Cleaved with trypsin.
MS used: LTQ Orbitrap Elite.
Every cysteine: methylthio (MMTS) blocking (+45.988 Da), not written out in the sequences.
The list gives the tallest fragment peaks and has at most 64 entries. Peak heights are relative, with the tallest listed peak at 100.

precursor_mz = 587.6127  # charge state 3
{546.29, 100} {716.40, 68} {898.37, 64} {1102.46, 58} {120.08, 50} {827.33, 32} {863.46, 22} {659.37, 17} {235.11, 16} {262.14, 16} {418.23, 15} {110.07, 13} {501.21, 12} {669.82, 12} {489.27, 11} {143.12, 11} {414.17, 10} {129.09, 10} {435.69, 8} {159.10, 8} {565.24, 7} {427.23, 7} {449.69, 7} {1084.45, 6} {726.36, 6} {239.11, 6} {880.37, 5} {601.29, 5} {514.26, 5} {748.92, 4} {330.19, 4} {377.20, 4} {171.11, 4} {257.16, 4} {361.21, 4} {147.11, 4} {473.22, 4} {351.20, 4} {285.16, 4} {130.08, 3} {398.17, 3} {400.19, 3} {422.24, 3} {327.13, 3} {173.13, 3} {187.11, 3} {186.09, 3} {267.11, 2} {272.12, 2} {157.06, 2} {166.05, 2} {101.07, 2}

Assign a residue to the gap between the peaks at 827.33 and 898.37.
Gap: 71.04 | Match: alanine (A) | Residue mass: 71.04

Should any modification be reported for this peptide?
None to report.

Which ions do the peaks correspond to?
imm. H = 110.07; imm. F = 120.08; y1 = 147.11; int. GAG = 186.09; int. TH = 239.11; y2 = 262.14; int. GVD = 272.12; int. GAGV = 285.16; int. PND = 327.13; y7++ = 330.19; y3 = 361.21; int. PNDA = 398.17; b7++ = 414.17; y4 = 418.23; b8++ = 449.69; a4 = 473.22; y5 = 489.27; b4 = 501.21; y6 = 546.29; y7 = 659.37; y8 = 716.40; b7 = 827.33; y9 = 863.46; b8-H2O = 880.37; b8 = 898.37; b10-H2O = 1084.45; b10 = 1102.46

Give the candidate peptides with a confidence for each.
- DFTHPNDAFGIGAGVDK | very high, 99%

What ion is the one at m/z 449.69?
Ion b8++ is the peak at m/z 449.69: the first 8 residues (DFTHPNDA), charge 2+.